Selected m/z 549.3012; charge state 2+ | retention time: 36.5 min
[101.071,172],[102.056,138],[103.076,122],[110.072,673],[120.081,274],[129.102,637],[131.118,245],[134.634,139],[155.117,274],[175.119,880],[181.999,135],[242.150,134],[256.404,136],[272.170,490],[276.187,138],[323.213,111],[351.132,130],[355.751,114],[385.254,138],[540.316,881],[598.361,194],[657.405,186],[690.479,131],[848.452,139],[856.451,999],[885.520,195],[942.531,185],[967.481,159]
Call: IQEENVIPR (99%)
PTMs: none; Chemical formula: C47H80N14O16; Mass error: +0.2 ppm; Share of listed intensity explained: 41%; Bonds covered: 5 of 8; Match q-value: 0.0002; Protein match: Leucine-rich PPR motif-containing protein, mitochondrial (LRPPRC, P42704); Residues: 981-989
Marked peaks: y1 (175.12) | y2 (272.17) | y3 (385.25) | y5 (598.36) | y7 (856.45) | b2 (242.15) | y8-NH3 (967.48) | imm. Q (101.07) | imm. E (102.06)

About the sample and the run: Derived from Homo sapiens. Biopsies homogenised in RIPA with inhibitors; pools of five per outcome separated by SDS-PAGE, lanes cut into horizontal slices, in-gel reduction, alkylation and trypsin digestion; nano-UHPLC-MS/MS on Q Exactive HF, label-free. Conditions of this sample: run type: fraction series; material: kidney cortex biopsy, pooled; fraction: gel slice 05. Enzyme used for proteolysis: trypsin. The spectra were recorded on Q Exactive HF.